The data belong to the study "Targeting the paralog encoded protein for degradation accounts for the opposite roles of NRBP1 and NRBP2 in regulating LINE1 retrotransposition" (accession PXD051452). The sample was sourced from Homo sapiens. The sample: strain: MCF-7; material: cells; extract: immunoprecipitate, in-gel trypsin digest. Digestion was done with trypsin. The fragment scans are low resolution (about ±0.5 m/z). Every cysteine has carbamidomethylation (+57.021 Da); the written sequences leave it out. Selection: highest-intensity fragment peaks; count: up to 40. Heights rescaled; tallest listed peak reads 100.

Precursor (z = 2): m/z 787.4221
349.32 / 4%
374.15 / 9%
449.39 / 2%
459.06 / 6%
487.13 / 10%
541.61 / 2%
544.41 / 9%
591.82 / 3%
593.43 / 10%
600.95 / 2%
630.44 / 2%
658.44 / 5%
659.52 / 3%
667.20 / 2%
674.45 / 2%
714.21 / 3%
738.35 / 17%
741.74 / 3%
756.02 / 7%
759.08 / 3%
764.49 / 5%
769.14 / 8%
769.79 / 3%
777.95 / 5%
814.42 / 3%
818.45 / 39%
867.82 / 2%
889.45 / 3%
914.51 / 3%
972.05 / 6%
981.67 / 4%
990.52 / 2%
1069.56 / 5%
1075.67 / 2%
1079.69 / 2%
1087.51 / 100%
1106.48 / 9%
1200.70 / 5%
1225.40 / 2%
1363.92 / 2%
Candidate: [+26.0157]-LAYLPTAPQPFSSR
Probability correct: 0.85
Calculated monoisotopic mass: 1572.8300 Da
Bond coverage: 6 of 13
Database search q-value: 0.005
Residues the ladder does not order: L1-Y3, P5-T6, P8-Q9, P10-F11, S12-R14
Annotated peaks:
349.32,y3 +SSR
593.43,y5 +PF
818.45,y7 +PQ
889.45,y8 +A
1087.51,y10 +PT
544.41,y10++
1200.70,y11 +L
600.95,y11++
374.15,b3 +[+26.0157]-LAY
487.13,b4 +L
981.67,b9
1069.56,y10-H2O
591.82,y11-H2O++
738.35,b7-H2O